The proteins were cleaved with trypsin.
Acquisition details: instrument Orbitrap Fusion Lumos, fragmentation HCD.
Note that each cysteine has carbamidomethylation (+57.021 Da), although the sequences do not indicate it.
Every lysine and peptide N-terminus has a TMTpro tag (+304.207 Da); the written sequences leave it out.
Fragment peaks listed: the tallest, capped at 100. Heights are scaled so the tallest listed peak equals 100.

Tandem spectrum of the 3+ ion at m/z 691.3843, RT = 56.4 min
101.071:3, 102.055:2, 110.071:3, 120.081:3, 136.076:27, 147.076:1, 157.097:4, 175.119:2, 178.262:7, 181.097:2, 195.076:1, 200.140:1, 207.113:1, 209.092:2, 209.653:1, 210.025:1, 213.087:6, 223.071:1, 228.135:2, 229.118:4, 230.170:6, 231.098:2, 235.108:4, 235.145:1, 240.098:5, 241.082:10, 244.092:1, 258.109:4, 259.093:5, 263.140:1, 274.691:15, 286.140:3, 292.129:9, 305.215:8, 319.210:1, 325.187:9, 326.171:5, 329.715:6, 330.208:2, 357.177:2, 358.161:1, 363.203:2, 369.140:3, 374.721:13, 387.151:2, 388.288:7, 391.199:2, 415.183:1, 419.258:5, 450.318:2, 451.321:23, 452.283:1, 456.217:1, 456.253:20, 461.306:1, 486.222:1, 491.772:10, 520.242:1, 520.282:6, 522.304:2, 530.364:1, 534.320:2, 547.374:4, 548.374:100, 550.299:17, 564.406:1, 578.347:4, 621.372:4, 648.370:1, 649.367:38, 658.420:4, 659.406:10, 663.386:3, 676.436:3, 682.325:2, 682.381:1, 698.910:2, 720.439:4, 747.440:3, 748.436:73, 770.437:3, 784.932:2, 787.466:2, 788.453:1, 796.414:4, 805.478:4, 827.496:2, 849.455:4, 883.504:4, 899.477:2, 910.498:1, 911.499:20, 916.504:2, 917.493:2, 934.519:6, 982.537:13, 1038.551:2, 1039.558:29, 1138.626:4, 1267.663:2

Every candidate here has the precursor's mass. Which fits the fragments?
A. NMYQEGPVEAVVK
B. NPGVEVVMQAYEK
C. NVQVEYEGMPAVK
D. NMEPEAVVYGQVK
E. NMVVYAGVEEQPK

(E)
Series b and y, matched ions: 3 for A, 2 for B, 2 for C, 3 for D and 15 for E.

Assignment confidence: near certain
Fragment ions:
* 101.071 = imm Q
* 102.055 = imm E
* 136.076 = imm Y
* 157.097 = internal GV
* 207.113 = internal YA-CO
* 228.135 = internal AGV
* 229.118 = internal VE
* 231.098 = internal EE-CO
* 235.108 = internal YA
* 235.145 = internal VY-CO
* 240.098 = internal EQ-H2O
* 241.082 = internal EE-H2O
* 258.109 = internal EQ
* 259.093 = internal EE
* 263.140 = internal VY
* 274.691 = y2 2+
* 286.140 = internal GVE
* 292.129 = internal YAG
* 305.215 = cleaved tag
* 330.208 = y3-NH3 2+
* 357.177 = internal AGVE
* 358.161 = internal VEE
* 369.140 = internal EEQ-H2O
* 387.151 = internal EEQ
* 391.199 = internal VYAG
* 415.183 = internal GVEE
* 419.258 = b1
* 451.321 = y1
* 486.222 = internal VEEQ
* 522.304 = a2
* 530.364 = y2-H2O
* 548.374 = y2
* 550.299 = b2
* 621.372 = a3
* 649.367 = b3
* 658.420 = y3-H2O
* 659.406 = y3-NH3
* 676.436 = y3
* 720.439 = a4
* 748.436 = b4
* 787.466 = y4-H2O
* 788.453 = y4-NH3
* 805.478 = y4
* 883.504 = a5
* 911.499 = b5
* 916.504 = y5-H2O
* 917.493 = y5-NH3
* 934.519 = y5
* 982.537 = b6
* 1039.558 = b7
* 1138.626 = b8
* 1267.663 = b9